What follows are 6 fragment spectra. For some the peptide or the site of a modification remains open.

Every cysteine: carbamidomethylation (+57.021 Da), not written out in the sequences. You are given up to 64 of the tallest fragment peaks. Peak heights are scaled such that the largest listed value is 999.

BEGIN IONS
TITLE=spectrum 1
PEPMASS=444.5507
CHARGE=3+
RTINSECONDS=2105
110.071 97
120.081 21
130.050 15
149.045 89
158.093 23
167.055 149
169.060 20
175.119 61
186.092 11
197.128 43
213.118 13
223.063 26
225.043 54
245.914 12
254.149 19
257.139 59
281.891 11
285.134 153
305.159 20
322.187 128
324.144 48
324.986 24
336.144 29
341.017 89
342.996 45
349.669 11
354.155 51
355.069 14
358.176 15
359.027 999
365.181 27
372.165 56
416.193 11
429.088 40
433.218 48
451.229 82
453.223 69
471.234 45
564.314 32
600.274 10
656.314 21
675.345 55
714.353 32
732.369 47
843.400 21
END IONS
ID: no confident match

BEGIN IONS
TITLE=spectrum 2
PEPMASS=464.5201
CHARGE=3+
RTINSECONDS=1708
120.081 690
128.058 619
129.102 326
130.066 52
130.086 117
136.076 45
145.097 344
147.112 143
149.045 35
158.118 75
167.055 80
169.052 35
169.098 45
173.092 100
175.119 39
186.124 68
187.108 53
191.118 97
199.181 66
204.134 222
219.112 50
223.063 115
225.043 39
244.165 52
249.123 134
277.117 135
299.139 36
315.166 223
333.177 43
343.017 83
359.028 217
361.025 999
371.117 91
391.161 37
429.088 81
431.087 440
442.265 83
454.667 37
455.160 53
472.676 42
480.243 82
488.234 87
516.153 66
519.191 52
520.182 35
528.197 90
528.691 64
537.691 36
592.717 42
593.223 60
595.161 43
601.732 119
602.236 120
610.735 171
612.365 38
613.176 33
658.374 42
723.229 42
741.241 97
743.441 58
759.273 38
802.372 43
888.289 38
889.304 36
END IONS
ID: unknown

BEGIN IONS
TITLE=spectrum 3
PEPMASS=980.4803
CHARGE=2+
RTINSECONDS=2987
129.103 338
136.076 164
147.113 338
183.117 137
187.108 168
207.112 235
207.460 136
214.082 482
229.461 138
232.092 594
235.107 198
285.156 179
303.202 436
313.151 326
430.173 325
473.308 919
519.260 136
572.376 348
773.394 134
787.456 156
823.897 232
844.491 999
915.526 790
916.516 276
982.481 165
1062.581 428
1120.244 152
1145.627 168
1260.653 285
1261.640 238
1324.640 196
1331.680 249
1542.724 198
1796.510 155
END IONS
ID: SGSVSFADM[Oxidation]FAGSQVGLGVK
Conf.: 99%
Chemical formula: C85H134N22O29S | Calculated monoisotopic mass: 1958.9408 Da
What each peak is: 844.491: y9 | 473.308: y5 | 915.526: y10 | 232.092: b3 | 214.082: b3-H2O | 303.202: y3 | 1062.581: y11 | 572.376: y6 | 129.103: y1-H2O | 147.113: y1 | 313.151: b4-H2O | 1260.653: y13-CH4SO | 207.112: internal SF-CO | 235.107: internal SF | 1324.640: y13 | 285.156: internal QVG | 1145.627: y12-CH4SO | 187.108: internal SV | 787.456: y8

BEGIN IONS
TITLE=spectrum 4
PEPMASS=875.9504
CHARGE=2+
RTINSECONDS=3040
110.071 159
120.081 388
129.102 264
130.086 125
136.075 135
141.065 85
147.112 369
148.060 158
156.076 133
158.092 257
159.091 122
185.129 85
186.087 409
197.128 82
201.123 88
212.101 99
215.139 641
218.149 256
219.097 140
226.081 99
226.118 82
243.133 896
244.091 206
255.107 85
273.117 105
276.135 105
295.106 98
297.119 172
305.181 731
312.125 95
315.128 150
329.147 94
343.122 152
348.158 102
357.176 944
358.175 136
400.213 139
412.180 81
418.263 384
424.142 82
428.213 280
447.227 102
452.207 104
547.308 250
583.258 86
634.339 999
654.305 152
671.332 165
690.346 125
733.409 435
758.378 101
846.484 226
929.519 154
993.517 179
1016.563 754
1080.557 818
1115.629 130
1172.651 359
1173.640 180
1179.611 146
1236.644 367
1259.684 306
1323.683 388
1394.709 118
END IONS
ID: not identified

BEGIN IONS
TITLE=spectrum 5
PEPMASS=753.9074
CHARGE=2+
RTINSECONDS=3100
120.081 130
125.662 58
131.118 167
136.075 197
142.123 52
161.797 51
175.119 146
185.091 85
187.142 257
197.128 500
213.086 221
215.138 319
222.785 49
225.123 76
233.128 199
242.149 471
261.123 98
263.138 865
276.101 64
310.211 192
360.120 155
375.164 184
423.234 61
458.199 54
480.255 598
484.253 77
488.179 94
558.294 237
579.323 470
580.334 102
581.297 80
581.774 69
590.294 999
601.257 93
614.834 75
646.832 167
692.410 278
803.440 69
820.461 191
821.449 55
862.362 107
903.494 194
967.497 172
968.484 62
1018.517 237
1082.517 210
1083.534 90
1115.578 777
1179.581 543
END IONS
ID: LTLPDM[Oxidation]QLVGFTR
Conf.: 99%
Chemical formula: C67H111N17O20S | Calculated monoisotopic mass: 1505.7912 Da
What each peak is: 590.294: y10^2 | 1115.578: y10-CH4SO | 480.255: y4 | 1179.581: y10 | 197.128: b2-H2O | 242.149: internal QL | 579.323: y5 | 215.138: b2 | 692.410: y6 | 187.142: a2 | 558.294: y10-CH4SO^2 | 213.086: internal PD | 1082.517: y9 | 310.211: b3-H2O | 820.461: y7 | 967.497: y8 | 646.832: y11^2 | 360.120: internal PDM[Oxidation] | 175.119: y1 | 120.081: imm. F | 488.179: internal PDM[Oxidation]Q | 185.091: internal PD-CO | 484.253: y8^2 | 614.834: y11-CH4SO^2 | 803.440: y7-NH3 | 581.774: y10-NH3^2 | 276.101: internal M[Oxidation]Q | 423.234: y3

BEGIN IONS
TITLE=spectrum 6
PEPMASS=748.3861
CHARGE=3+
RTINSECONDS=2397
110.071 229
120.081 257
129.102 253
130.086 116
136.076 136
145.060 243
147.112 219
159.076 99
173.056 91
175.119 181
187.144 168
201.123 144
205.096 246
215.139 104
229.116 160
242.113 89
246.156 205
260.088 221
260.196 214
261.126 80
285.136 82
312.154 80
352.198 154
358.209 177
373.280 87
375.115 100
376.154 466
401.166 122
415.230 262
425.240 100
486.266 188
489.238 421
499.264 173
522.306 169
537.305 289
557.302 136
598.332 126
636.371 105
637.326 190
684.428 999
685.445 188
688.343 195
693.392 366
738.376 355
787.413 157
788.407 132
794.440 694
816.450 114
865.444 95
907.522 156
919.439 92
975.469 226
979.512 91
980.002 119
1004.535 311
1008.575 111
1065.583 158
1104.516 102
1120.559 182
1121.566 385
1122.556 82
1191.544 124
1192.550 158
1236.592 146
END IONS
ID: ITHFVSSM[Oxidation]GTTGTITGVGGYLK
Conf.: 99%
Chemical formula: C99H159N25O32S | Calculated monoisotopic mass: 2242.1304 Da
What each peak is: 794.440: y8 | 693.392: y7 | 537.305: y5 | 120.081: imm. F | 129.102: y1-H2O | 110.071: imm. H | 147.112: y1 | 260.196: y2 | 499.264: b4 | 187.144: a2 | 1065.583: y11 | 907.522: y9 | 352.198: b3 | 136.076: imm. Y | 598.332: b5 | 130.086: y1-NH3 | 1008.575: y10 | 636.371: y6 | 215.139: b2 | 919.439: b8

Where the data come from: Protein digestion was performed with trypsin. MS instrument: Q Exactive | fragmentation: HCD.